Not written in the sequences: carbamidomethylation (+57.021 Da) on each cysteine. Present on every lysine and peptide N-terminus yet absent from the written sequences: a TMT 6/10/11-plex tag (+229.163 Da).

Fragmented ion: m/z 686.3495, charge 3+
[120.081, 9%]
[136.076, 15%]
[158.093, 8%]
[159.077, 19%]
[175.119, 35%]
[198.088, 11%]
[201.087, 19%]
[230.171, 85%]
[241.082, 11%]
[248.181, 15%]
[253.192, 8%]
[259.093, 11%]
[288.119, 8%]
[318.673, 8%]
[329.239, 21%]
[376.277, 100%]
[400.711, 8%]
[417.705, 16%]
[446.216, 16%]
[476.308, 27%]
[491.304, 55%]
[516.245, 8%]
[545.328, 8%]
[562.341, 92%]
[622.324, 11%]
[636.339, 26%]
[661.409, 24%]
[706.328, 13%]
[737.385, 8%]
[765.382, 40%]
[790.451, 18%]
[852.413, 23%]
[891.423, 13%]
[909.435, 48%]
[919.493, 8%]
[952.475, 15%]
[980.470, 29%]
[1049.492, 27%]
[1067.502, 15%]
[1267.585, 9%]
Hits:
1. VFCESGASAEEVADK: confident, 99%
Mods: only the fixed ones; Calculated monoisotopic mass: 2056.0189 Da; Share of listed intensity explained: 81%; Cleavages seen: 14 of 14; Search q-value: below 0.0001; Species: Mus musculus; Observed mass: 2056.027 Da; Order not fixed by the main ion series: none
Annotated peaks: y1+ = 376.277, y2+ = 491.304, y3+ = 562.341, y4+ = 661.409, y5+ = 790.451, y6+ = 919.493, b1+ = 329.239, b2+ = 476.308, b3+ = 636.339, b4+ = 765.382, b5+ = 852.413, b6+ = 909.435, b7+ = 980.470, b8+ = 1067.502, b10+ = 1267.585, b6-H2O+ = 891.423, b8-H2O+ = 1049.492, a4+ = 737.385, a7+ = 952.475, int. AS = 159.077, int. AE = 201.087, int. EE-H2O = 241.082, int. EE = 259.093, int. SAE = 288.119, immonium F = 120.081, intact tag = 230.171

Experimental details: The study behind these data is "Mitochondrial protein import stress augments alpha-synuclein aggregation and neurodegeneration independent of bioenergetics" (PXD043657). The sample comes from Mus musculus. Sample conditions: material: spinal cord, Triton X-100 insoluble fraction; extract: 0.5% Triton X-100 insoluble fraction. Protein cleavage by trypsin. The instrument in this experiment was Orbitrap Fusion Lumos.